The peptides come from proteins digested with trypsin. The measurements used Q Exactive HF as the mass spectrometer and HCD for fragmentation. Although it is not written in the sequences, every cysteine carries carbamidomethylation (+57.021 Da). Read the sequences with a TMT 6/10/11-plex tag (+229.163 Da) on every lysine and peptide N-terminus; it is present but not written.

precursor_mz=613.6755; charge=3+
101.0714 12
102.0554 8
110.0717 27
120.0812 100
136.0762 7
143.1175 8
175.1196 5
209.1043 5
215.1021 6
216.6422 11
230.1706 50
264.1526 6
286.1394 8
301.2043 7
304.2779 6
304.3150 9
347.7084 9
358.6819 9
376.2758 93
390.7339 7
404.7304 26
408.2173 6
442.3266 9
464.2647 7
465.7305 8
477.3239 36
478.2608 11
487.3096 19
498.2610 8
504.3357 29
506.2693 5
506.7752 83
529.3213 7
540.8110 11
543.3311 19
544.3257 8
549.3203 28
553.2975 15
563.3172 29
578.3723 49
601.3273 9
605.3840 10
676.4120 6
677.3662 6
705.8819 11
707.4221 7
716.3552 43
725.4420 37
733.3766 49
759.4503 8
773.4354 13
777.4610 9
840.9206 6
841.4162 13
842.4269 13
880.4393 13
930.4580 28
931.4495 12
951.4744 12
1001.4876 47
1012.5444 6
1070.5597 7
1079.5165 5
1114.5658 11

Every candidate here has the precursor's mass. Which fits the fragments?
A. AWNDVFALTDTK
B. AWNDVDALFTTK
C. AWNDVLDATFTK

Option B: AWNDVDALFTTK. Matched b and y ions by option: 5 for A, 10 for B and 7 for C.

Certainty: 99%
Assigned peaks: 376.2758 (y1), 477.3239 (y2), 578.3723 (y3), 725.4420 (y4), 301.2043 (b1), 601.3273 (b3), 716.3552 (b4), 930.4580 (b6), 1001.4876 (b7), 1114.5658 (b8), 707.4221 (y4-H2O), 286.1394 (VDA internal), 120.0812 (F immonium), 230.1706 (whole tag)